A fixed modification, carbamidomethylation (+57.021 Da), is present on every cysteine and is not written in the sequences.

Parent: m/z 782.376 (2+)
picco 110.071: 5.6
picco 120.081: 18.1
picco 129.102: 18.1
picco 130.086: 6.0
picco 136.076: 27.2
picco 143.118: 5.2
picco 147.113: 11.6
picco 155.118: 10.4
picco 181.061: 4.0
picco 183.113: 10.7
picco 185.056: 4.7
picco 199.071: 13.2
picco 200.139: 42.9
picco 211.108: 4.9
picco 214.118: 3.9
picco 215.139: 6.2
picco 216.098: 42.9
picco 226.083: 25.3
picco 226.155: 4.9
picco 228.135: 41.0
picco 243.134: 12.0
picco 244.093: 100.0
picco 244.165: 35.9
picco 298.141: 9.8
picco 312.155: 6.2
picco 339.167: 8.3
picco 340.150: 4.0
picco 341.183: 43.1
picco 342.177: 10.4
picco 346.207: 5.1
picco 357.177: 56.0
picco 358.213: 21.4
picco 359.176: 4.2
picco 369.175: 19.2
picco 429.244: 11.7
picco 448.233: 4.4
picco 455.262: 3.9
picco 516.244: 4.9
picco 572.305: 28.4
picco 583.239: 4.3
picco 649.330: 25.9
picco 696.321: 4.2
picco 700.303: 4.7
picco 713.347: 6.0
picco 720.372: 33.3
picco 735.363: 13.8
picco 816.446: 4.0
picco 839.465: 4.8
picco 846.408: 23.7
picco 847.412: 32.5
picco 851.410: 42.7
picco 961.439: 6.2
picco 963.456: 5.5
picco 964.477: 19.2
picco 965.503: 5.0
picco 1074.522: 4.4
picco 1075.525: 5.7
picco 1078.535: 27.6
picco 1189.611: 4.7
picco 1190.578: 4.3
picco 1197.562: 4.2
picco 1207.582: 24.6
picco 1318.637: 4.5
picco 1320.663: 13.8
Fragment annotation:
129.10  y1-H2O
130.09  y1-NH3
136.08  immonium Y
147.11  y1
200.14  int. NL-CO
215.14  int. EI-CO
216.10  a2
226.08  b2-H2O
226.16  y2-H2O
228.14  int. NL
243.13  int. EI
244.09  b2
244.17  y2
339.17  b3-H2O
340.15  b3-NH3
341.18  y3-NH3
357.18  b3
358.21  y3
359.18  int. NLM
429.24  y4
583.24  b5-NH3
649.33  y6
696.32  b6-NH3
713.35  b6
720.37  y7
851.41  y8
1078.54  y10
1207.58  y11
1320.66  y12
Proposed sequence: NEIENLMAGYANPK
Confidence: very high
Could also be: -
Mods: none
Formula: C67H106N18O23S
Theoretical neutral mass: 1562.7399 Da
Matched intensity: 69%
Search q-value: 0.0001
Protein: Phosphoenolpyruvate synthase (ppsA, P56070)
Position in protein: 549-562
Precursor neutral mass: 1562.737 Da

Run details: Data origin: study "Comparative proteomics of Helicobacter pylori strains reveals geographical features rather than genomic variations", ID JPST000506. Recorded for this sample: organism: Helicobacter pylori. Peptides were generated by digestion with trypsin.